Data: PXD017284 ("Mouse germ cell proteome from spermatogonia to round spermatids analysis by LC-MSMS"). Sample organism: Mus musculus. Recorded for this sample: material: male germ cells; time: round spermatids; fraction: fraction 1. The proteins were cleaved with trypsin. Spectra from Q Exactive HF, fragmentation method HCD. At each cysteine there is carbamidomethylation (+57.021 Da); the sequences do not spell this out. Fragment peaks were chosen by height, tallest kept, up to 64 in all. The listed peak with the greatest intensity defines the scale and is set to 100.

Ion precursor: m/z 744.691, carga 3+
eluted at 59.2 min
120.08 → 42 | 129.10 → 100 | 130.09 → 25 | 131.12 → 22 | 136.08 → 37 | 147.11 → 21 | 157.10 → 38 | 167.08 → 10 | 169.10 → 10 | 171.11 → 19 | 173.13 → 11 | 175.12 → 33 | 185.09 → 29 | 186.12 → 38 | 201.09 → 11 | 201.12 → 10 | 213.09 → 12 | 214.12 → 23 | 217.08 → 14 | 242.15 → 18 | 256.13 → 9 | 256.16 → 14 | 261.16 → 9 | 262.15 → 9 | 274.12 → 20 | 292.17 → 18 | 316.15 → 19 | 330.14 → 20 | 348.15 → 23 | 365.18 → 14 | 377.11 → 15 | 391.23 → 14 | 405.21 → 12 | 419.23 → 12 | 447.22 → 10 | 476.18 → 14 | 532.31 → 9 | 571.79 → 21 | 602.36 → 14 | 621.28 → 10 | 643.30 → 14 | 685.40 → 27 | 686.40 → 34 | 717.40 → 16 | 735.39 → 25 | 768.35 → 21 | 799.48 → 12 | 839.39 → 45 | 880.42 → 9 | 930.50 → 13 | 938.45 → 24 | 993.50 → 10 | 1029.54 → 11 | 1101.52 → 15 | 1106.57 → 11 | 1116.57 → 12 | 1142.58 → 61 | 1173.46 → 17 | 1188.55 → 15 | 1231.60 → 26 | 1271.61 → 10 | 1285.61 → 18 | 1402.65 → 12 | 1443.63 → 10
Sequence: ICSEVLQMEPDNVN(deam)ALKDR
Probability: 70%
Close rivals: none
Interpreted peaks: 175.12 [y1] | 274.12 [b2] | 571.79 [y10++] | 602.36 [y5] | 717.40 [y6] | 930.50 [y8] | 1142.58 [y10] | 1271.61 [y11] | 1402.65 [y12]